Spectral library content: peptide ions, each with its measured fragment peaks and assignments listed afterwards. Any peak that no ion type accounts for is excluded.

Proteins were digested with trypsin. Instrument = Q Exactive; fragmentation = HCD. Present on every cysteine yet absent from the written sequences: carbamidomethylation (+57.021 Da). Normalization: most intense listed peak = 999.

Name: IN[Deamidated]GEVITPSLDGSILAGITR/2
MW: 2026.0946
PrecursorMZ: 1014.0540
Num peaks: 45
173.055 23 int N[Deamidated]G
175.119 45 y1
185.164 40 int VI-CO
187.071 59 int GE
197.128 22 int IT-H2O
201.123 36 a2
213.159 44 int VI
215.139 48 int IT
229.118 107 b2
258.144 20 a3
276.166 27 y2
284.087 20 int N[Deamidated]GE-H2O
286.139 193 b3
296.197 22 int VIT-H2O
302.098 248 int N[Deamidated]GE
314.207 33 int VIT
373.171 34 int SLDG
387.187 75 a4
397.171 46 b4-H2O
399.223 36 int GEVI
401.166 334 int N[Deamidated]GEV
413.202 26 int PSLD
415.181 185 b4
446.272 51 y4
486.255 87 a5
496.240 39 b5-H2O
514.250 179 b5
517.309 45 y5
599.340 23 a6
627.333 27 b6
630.392 39 y6
650.366 46 y13++
700.888 27 y14++
710.370 27 b7-H2O
728.380 23 b7
743.478 19 y7
887.529 293 y9
1002.557 93 y10
1115.640 34 y11
1202.673 62 y12
1281.715 37 y13-H2O
1299.725 999 y13
1400.774 452 y14
1513.857 264 y15
1612.926 35 y16
Est. probability: 98%

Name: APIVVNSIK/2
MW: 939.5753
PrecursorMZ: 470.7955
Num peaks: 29
70.066 999 immonium P
72.081 481 immonium V
84.081 123 immonium K-NH3
86.097 933 immonium L/I
129.102 187 y1-H2O
130.086 96 y1-NH3
141.102 666 a2
147.113 197 y1
169.097 592 b2
183.149 599 int PI-CO
185.165 101 int IV-CO
199.144 43 int VV
201.123 43 int SI
211.144 294 int PI
213.159 74 int IV
260.196 39 y2
282.181 91 b3
283.139 20 int VNS-H2O
301.150 23 int VNS
310.212 63 int PIV
347.229 56 y3
381.249 41 b4
400.218 24 int VVNS
435.276 328 y8++
461.271 104 y4
560.339 197 y5
659.407 451 y6
772.492 213 y7
869.545 35 y8
Est. probability: 99%

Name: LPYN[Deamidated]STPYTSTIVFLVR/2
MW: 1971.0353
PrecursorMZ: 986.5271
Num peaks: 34
136.075 438 immonium Y
175.119 224 y1
183.149 368 a2
185.165 76 int IV-CO
211.144 432 b2
213.159 80 int IV
233.128 370 int PY-CO
261.123 276 int PY
374.208 91 b3
376.150 430 int PYN[Deamidated]
387.271 69 y3
463.181 122 int PYN[Deamidated]S
489.234 281 b4
534.339 106 y4
576.267 72 b5
633.407 120 y5
648.371 57 y11++
659.305 61 b6-H2O
746.492 56 y6
847.539 72 y7
929.983 128 y16++
934.570 185 y8
1035.618 211 y9
1198.685 94 y10
1295.736 973 y11
1296.738 999 y11 iso1
1396.786 189 y12
1397.788 246 y12 iso1
1483.812 253 y13
1484.817 390 y13 iso1
1598.842 274 y14
1599.845 418 y14 iso1
1761.905 192 y15
1762.904 270 y15 iso1
Est. probability: 99%

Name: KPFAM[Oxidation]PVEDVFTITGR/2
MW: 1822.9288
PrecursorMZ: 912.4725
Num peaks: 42
175.119 62 y1
208.144 30 b2-H2O
209.128 48 b2-NH3
217.133 135 int PF-CO
219.112 27 int FA
226.155 159 b2
232.140 33 y2
245.128 136 int PF
316.165 246 y3-NH3
333.188 72 y3
345.228 37 a3
355.212 233 b3-H2O
366.148 32 int FAM[Oxidation]
373.223 103 b3
426.250 36 b4-H2O
441.198 31 int PVED
444.260 143 b4
446.272 36 y4
463.200 118 int PFAM[Oxidation]
527.297 321 b5-CH4SO
547.319 39 y5
591.295 102 b5
617.327 51 y11++
694.388 62 y6
793.455 226 y7
816.424 89 y15-CH4SO++
848.423 109 y15++
880.471 657 p-CH4SO++
903.466 156 p-H2O++
908.484 91 y8
967.486 27 b9-CH4SO
1031.481 25 b9
1037.526 113 y9
1136.593 63 y10
1233.646 999 y11
1316.684 220 y12-CH4SO
1380.685 65 y12
1387.723 201 y13-CH4SO
1451.718 70 y13
1534.789 138 y14-CH4SO
1598.783 41 y14
1631.844 75 y15-CH4SO
Est. probability: 99%